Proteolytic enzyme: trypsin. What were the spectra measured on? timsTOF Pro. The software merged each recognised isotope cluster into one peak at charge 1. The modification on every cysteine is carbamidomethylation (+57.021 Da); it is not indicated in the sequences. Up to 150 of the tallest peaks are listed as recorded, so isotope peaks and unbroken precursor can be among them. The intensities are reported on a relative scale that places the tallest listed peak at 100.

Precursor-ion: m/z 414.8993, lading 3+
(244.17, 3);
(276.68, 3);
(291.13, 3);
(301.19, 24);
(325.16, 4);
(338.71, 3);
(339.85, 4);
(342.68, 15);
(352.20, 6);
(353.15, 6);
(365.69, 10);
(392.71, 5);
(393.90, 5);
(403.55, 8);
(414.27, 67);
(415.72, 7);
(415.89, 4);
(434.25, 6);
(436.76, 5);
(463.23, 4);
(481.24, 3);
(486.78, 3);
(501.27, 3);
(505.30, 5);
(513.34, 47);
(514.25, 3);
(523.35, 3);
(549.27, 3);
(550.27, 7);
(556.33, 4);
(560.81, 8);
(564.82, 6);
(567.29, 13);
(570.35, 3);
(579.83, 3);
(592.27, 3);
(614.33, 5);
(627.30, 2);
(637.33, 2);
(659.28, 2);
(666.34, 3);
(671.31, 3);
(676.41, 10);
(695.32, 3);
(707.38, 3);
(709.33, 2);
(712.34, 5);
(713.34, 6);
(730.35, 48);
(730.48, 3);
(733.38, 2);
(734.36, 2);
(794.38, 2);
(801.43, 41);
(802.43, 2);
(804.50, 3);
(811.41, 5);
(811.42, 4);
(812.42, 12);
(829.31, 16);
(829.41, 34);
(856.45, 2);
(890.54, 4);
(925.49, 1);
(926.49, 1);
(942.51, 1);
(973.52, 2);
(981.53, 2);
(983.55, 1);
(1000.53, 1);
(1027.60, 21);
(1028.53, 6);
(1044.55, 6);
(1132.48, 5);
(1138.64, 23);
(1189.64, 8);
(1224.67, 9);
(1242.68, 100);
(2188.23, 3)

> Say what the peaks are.
244.17: y2 | 301.19: y3 | 325.16: a3 | 352.20: HK[hydroxyisobutyryl] internal | 353.15: b3 | 365.69: b5++ | 513.34: y5 | 549.27: b4-H2O | 550.27: b4-NH3 | 567.29: b4 | 614.33: HK[hydroxyisobutyryl]YV internal | 676.41: y6 | 712.34: b5-H2O | 713.34: b5-NH3 | 730.35: b5 | 801.43: a6 | 802.43: a6 M+1 | 811.41: b6-H2O | 829.41: b6 | 890.54: y7 | 925.49: b7-NH3 | 942.51: b7 | 981.53: b8-H2O | 1027.60: y8 | 1138.64: y9-NH3 | 1242.68: precursor

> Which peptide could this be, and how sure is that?
SQHK[hydroxyisobutyryl]YVIGPK 90%

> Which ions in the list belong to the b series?
b3, b4, b5, b6 and b7.

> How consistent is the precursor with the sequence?
Referenced to the computed m/z of 414.8996, the error is -0.6 ppm.